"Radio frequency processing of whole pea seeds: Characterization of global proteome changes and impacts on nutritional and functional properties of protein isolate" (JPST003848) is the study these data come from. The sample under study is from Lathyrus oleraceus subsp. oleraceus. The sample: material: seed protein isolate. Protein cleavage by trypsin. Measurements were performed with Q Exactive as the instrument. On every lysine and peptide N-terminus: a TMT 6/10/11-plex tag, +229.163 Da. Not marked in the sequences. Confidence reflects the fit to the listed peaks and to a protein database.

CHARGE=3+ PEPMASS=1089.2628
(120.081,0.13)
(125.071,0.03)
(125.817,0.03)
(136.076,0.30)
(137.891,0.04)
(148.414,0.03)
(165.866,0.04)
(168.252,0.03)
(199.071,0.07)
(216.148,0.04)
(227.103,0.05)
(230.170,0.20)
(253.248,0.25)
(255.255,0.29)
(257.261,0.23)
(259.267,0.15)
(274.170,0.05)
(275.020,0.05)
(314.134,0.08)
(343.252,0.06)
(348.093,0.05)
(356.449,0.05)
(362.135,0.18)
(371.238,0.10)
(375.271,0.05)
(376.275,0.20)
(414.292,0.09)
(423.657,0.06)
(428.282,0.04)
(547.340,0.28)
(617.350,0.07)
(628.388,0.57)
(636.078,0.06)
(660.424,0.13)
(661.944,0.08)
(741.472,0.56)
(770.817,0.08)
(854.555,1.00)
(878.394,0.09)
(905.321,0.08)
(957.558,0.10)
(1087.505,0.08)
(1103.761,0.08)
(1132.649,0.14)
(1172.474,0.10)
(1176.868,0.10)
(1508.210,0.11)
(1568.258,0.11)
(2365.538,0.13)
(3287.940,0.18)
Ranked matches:
* IAVDLLYDTALISSGFSPESPAELGNK - strong
Modifications: only the fixed ones; Theoretical neutral mass: 3264.7535 Da; Error: +4.0 ppm; Intensity explained: 56%; Cleavages seen: 10 of 26; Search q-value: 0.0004; Protein: Histidine kinase/HSP90-like ATPase domain-containing protein (KIW84_022757, A0A9D4YFN9); Measured neutral mass: 3264.767 Da; Order taken from the database: V3-D4, Y7-D8, T9-S20, P21-E23, G25-N26
Fragment ions: 854.555 -> b6+ | 628.388 -> b4+ | 741.472 -> b5+ | 136.076 -> imm. Y | 547.340 -> y3+ | 230.170 -> cleaved tag | 376.275 -> y1+ | 1132.649 -> b8+ | 660.424 -> y4+ | 120.081 -> imm. F | 957.558 -> y7+ | 414.292 -> b2+ | 314.134 -> internal SPE | 343.252 -> b1+ | 227.103 -> internal PE | 274.170 -> y3++